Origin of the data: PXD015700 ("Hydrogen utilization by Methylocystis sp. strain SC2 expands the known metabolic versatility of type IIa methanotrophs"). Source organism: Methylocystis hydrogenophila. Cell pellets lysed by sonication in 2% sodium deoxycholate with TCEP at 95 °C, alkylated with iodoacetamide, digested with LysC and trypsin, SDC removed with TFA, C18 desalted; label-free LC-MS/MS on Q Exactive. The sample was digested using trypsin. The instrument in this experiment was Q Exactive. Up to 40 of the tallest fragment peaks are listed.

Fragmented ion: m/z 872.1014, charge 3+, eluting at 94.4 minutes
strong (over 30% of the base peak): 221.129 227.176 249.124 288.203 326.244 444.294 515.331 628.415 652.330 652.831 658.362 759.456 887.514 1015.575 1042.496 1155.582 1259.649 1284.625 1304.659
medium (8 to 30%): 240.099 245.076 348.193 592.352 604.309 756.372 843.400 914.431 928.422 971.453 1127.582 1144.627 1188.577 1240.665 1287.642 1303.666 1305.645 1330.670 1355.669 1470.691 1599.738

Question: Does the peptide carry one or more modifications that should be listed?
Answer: None.

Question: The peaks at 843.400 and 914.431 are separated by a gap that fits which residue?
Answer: Observed 71.031, residue mass 71.037, matched to alanine (A).

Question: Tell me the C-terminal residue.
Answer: Arginine (R).

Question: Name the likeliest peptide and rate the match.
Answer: TFVAEAHSAGAIEADEQQMIAGVLR
Confidence: 99%

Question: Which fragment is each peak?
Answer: 288.20 (y2), 444.29 (y4), 515.33 (y5), 628.42 (y6), 759.46 (y7), 887.51 (y8), 1015.58 (y9), 1144.63 (y10), 1259.65 (y11), 1330.67 (y12), 249.12 (b2), 348.19 (b3), 756.37 (b7), 843.40 (b8), 914.43 (b9), 971.45 (b10), 1042.50 (b11), 1155.58 (b12), 1284.63 (b13), 1355.67 (b14), 1470.69 (b15), 1599.74 (b16), 928.42 (b18^2), 1127.58 (y10-NH3), 221.13 (a2), 245.08 (DE internal)

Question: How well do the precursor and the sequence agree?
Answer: Calculated m/z: 872.1025; error: -1.3 ppm.

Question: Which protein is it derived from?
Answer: HlyC/CorC family transporter (F7D13_08695, A0ABX6EL00, Methylocystis rosea), residues 182 to 206; the same sequence is also encoded elsewhere (other genes: 1).